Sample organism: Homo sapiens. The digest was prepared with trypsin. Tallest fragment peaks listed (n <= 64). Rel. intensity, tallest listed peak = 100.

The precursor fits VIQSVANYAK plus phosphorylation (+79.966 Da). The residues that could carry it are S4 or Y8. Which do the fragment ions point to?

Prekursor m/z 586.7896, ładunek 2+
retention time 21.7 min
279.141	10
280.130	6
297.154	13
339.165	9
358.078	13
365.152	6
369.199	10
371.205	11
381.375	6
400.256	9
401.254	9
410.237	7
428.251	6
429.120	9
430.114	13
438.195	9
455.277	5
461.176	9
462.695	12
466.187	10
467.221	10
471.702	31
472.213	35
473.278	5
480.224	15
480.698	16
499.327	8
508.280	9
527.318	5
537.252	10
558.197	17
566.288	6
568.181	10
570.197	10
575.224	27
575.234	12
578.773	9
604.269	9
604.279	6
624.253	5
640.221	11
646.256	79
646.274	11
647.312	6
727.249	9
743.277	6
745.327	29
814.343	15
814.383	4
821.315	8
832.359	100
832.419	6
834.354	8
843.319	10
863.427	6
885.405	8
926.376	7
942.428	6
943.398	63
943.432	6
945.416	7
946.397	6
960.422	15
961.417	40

With the modification on Y8 there is a fit to y_4+ at 575.224, y_5+ at 646.256 and y_6+ at 745.327; with it on S4 there is not. The site of modification is Y8; the peptide is VIQSVANY[+79.9663]AK.

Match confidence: confident
Fragment ions: 832.36 [y_7+], 646.26 [y_5+], 943.40 [y_8-NH3+], 471.70 [y_8-H2O++], 745.33 [y_6+], 575.22 [y_4+], 558.20 [y_4-NH3+], 960.42 [y_8+], 814.34 [y_7-H2O+], 358.08 [int. NY[+79.9663]], 537.25 [y_9++], 429.12 [int. ANY[+79.9663]], 400.26 [a_4+], 461.18 [y_3+], 410.24 [b_4-H2O+], 428.25 [b_4+], 527.32 [b_5+]